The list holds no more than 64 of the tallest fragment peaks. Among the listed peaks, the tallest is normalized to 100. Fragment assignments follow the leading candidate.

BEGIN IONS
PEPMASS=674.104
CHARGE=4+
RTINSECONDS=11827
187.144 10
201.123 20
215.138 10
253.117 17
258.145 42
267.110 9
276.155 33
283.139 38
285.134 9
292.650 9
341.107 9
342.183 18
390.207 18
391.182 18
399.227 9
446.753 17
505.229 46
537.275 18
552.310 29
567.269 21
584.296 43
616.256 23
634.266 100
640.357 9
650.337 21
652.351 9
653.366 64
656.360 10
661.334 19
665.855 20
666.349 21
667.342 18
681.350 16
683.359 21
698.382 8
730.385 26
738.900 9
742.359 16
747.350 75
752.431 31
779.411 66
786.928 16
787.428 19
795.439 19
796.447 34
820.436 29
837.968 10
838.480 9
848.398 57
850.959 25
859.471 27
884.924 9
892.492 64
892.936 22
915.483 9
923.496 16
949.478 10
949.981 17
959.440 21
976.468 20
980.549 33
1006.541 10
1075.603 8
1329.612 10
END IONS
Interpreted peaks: int TI-CO (187.14); int LS (201.12); int TI (215.14); y4++ (253.12); y2-H2O+ (258.15); int HE (267.11); y2+ (276.16); b2-NH3+ (283.14); int FH (285.13); b4++ (292.65); b5++ (342.18); b6-NH3++ (390.21); y3+ (391.18); b7-NH3++ (446.75); y4+ (505.23); b4-NH3+ (567.27); b4+ (584.30); y5-H2O+ (616.26); y5+ (634.27); b5+ (683.36); b18+++ (730.39); b12++ (738.90); y12++ (742.36); y6+ (747.35); b6-NH3+ (779.41); b13-NH3++ (786.93); b13-NH3++ iso1 (787.43); b13++ (795.44); b6+ (796.45); y7+ (848.40); b14-NH3++ (850.96); b14++ (859.47); b7-NH3+ (892.49); y15++ (892.94); b15++ (923.50); y16++ (949.48); y16++ iso1 (949.98); y8-NH3+ (959.44); y8+ (976.47); y11-NH3+ (1329.61)
Candidate: [+43.0058]-KQFHVLLSTIHELQQTLENDEK (99%)
Modifications: carbamylation on the N-terminus; Formula: C118H189N33O39; Intensity explained: 72%; Protein match: THO complex subunit 7 (THOC7, Q6I9Y2); Position in protein: 165-186; Measured neutral mass: 2692.387 Da

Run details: Sample source (organism): Homo sapiens. Experimental condition: strain: LoVo. Proteins were proteolysed with trypsin. Ion dissociation was performed by HCD.